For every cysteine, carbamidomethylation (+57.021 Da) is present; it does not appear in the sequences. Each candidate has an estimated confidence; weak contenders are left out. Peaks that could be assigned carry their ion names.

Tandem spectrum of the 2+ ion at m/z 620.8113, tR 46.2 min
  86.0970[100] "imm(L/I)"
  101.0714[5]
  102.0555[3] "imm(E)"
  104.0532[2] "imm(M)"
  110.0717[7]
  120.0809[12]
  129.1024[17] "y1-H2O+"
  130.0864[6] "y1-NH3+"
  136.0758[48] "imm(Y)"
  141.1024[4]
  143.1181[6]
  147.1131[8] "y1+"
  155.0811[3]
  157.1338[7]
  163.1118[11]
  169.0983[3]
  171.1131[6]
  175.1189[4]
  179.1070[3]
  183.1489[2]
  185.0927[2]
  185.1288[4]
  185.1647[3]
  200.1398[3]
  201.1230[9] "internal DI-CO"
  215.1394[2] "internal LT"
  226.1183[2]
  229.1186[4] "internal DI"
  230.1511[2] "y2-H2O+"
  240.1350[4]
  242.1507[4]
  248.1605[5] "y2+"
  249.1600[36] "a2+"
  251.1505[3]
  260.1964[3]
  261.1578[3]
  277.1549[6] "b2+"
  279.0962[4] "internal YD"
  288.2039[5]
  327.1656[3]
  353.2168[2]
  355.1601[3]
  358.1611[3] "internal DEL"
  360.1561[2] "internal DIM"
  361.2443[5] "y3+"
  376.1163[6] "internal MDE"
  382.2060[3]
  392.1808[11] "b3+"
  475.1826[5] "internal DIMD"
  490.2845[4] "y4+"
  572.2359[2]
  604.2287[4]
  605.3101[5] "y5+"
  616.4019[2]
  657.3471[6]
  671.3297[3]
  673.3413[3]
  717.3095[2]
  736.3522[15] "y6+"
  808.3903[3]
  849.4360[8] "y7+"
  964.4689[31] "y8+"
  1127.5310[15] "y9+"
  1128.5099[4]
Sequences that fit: {"IYDIMDELTK": 0.99}
Backbone bonds with an ion: 9 of 9
Species: Anaerostipes caccae
Neutral mass: 1239.608 Da
Order taken from the database: none

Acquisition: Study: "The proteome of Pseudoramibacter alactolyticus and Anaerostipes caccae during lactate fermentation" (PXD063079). The study's record names Anaerostipes caccae and Pseudoramibacter alactolyticus. Sample details: material: cells; time: mid-exponential phase. Digestion was done with trypsin. Spectra were recorded on Q Exactive using HCD fragmentation.